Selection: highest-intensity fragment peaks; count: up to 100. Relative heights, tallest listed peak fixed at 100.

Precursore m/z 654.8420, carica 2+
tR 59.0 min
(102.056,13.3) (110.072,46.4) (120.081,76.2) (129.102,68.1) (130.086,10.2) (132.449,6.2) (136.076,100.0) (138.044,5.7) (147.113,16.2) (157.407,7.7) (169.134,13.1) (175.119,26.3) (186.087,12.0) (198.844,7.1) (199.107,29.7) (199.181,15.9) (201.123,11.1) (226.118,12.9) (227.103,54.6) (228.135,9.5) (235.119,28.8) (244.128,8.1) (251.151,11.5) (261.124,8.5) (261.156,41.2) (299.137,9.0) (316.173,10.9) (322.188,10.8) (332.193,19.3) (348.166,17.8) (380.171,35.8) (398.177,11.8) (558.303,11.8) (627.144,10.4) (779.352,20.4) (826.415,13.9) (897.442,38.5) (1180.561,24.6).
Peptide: KPWAFLDEFR, probability 99%
Mods: none | Formula: C64H89N15O15 | Theoretical neutral mass: 1307.6663 Da | Precursor mass error: +2.4 ppm | Precursor neutral mass: 1307.669 Da
Fragment assignments:
  120.08 F immonium
  897.44 y7
  175.12 y1
  1180.56 y9
  826.42 y6
  102.06 E immonium
  322.19 y2

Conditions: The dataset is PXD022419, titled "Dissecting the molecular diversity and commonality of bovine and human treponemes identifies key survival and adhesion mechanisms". Sample conditions: organism: Treponema pedis; material: cell pellet. Digestion of the proteins employed trypsin. The instrument in this experiment was Q Exactive.